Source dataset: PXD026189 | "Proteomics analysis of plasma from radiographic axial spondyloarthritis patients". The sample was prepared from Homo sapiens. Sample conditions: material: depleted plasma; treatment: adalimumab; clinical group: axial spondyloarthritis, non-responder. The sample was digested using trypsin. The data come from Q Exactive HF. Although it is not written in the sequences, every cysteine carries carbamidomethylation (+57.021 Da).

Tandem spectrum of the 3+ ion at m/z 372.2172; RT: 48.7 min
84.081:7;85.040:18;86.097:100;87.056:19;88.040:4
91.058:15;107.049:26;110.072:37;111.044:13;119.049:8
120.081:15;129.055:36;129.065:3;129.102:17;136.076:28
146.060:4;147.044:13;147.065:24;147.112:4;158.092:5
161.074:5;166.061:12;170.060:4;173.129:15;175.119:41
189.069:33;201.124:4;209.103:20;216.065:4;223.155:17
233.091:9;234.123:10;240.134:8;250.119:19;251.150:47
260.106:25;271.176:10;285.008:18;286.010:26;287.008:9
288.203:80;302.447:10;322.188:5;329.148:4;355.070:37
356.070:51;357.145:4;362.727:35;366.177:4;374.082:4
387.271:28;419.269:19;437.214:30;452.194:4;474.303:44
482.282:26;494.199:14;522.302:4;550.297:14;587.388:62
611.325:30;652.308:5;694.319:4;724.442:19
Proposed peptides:
1. NYLHLSVLR (prob. 99%)
Molecular formula: C51H83N15O13; Calculated monoisotopic mass: 1113.6295 Da; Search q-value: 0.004; Protein match: Complement C3 (C3, P01024); Location: 454-462; Precursor neutral mass: 1113.630 Da; Cleavage: one end was not made by the enzyme; Stretches of unproven order: N1-Y2
Fragment ions: y1 = 175.119 | y2 = 288.203 | y3 = 387.271 | y4 = 474.303 | y5 = 587.388 | y6 = 724.442 | y6++ = 362.727 | y7++ = 419.269 | y1-NH3 = 158.092 | y2-NH3 = 271.176 | b2-H2O = 260.106 | a1 = 87.056 | a2 = 250.119 | int. LS-CO = 173.129 | int. LS = 201.124 | int. LH-CO = 223.155 | int. LH = 251.150 | L/I immonium = 86.097 | H immonium = 110.072 | Y immonium = 136.076